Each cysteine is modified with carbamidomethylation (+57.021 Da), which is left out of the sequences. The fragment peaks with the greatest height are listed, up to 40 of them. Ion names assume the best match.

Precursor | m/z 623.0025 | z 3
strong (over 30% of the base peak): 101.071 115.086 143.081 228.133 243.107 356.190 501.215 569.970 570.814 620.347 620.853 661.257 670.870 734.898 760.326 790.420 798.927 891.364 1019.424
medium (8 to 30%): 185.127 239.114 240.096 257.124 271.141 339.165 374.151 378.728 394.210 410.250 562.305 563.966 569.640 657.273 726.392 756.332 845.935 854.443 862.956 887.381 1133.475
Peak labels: 378.728: y_7^2 | 570.814: y_10^2 +QQQ | 620.347: y_11^2 +V | 670.870: y_12^2 +T | 734.898: y_13^2 +Q | 798.927: y_14^2 +Q | 862.956: y_15^2 +Q | 143.081: b_2 +AA | 271.141: b_3 +Q | 562.305: y_10-NH3^2 | 726.392: y_13-NH3^2 | 790.420: y_14-NH3^2 | 854.443: y_15-NH3^2 | 115.086: a_2 | 185.127: internal LA | 228.133: internal VQ | 257.124: internal QQ | 356.190: internal VQQ | 101.071: imm Q | 620.853: y_11^2 iso1
Hits:
1) AAQQQTVQQQPLAGSRR (prob. 0.90)
PTMs: none
Molecular formula: C76H131N29O26
Theoretical neutral mass: 1865.9820 Da
Protein's organism: Homo sapiens
Residues whose order the peaks leave open: P11-R17

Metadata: Sample from Homo sapiens. Sample conditions: extract: whole proteome; method: triplex SILAC (light/medium/heavy), basic reversed-phase fractionation, Q Exactive; silac mix: light lenalidomide 1 uM, medium lenalidomide 10 uM, heavy DMSO; fraction: 16. Protein digestion was performed with trypsin. Frag. method: HCD.